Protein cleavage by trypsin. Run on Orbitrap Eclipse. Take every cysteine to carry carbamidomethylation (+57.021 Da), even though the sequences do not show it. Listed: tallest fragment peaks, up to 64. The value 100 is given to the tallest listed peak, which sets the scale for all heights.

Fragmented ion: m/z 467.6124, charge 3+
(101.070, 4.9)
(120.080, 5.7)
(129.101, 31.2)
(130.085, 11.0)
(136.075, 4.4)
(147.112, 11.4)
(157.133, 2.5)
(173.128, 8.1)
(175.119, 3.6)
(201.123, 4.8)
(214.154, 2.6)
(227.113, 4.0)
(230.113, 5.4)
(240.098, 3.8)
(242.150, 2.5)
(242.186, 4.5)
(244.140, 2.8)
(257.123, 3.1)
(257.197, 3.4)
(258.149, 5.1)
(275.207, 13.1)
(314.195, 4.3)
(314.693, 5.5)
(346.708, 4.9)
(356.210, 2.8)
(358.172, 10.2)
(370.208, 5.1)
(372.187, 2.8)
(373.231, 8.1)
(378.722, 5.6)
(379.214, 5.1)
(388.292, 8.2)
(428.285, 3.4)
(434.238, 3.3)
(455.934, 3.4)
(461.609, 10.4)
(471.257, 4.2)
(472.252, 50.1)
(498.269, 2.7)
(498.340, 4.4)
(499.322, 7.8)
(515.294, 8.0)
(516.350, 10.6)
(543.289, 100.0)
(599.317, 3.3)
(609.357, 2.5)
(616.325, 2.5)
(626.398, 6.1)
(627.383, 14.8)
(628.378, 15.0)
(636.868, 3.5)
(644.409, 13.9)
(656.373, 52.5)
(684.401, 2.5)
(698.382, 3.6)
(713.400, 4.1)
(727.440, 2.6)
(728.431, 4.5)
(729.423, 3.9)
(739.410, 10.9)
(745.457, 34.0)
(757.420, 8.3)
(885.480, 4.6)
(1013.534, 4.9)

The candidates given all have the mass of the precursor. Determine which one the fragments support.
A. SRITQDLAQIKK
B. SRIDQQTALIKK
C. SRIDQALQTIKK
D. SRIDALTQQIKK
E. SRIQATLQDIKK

Candidate D, SRIDALTQQIKK.

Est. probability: 0.99
Assigned peaks:
147.112 y1
275.207 y2
388.292 y3
516.350 y4
644.409 y5
745.457 y6
373.231 y6++
244.140 b2
472.252 b4
543.289 b5
656.373 b6
757.420 b7
379.214 b7++
885.480 b8
1013.534 b9
129.101 y1-H2O
130.085 y1-NH3
257.197 y2-H2O
498.340 y4-H2O
499.322 y4-NH3
627.383 y5-NH3
314.195 y5-NH3++
727.440 y6-H2O
728.431 y6-NH3
227.113 b2-NH3
739.410 b7-H2O
370.208 b7-H2O++
434.238 b8-H2O++
498.269 b9-H2O++
515.294 a5
628.378 a6
729.423 a7
461.609 precursor-H2O+++
214.154 int(QI-CO)
230.113 int(TQ)
242.150 int(QI)
242.186 int(IK)
257.123 int(QQ)
358.172 int(TQQ)
471.257 int(LTQQ)
101.070 imm(Q)